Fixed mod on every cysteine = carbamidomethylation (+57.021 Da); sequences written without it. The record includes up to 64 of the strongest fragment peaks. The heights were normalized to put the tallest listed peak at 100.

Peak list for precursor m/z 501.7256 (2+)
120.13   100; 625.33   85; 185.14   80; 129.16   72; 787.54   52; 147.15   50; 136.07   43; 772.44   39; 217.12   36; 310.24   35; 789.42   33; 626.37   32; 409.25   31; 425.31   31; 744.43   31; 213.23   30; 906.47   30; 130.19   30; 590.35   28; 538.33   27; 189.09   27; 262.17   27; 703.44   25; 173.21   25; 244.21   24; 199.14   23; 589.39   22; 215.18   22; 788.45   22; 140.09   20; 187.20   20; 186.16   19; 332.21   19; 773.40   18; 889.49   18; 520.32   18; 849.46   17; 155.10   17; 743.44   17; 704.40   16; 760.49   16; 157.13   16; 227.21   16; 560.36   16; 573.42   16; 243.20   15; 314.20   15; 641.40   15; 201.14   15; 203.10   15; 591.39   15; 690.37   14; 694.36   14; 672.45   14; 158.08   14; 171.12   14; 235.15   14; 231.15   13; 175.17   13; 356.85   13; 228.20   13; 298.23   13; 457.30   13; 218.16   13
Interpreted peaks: [(147.15, "y1"), (262.17, "y2"), (409.25, "y3"), (538.33, "y4"), (625.33, "y5"), (772.44, "y6"), (231.15, "b2"), (129.16, "y1-18"), (244.21, "y2-18"), (520.32, "y4-18"), (213.23, "b2-18"), (203.10, "a2"), (120.13, "immonium F"), (626.37, "y5+i"), (773.40, "y6+i")]
Peptide candidates:
- ETFSEFDK [0.99]
Modified residues: none; Chemical formula: C45H63N9O17; Monoisotopic mass: 1001.4342 Da; Share of listed intensity explained: 35%; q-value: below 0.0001; From protein: Probable endonuclease 4 (nfo, A9A555); Species: Nitrosopumilus maritimus; Observed mass: 1001.437 Da; Residues the ladder does not order: E1-T2

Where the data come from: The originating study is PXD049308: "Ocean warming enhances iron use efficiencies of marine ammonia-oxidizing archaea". Species of origin: Nitrosopumilus maritimus SCM1. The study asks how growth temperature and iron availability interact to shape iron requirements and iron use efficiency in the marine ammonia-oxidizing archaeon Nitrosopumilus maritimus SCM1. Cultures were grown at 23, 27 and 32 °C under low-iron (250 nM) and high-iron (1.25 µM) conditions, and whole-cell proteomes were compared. Sample details: strain: SCM1; material: whole cells; medium: trace metal clean medium with 1 mM ammonia. Enzymatic digestion was performed using trypsin. The instrument was Orbitrap Fusion. Fragment m/z values are accurate only to about 0.5.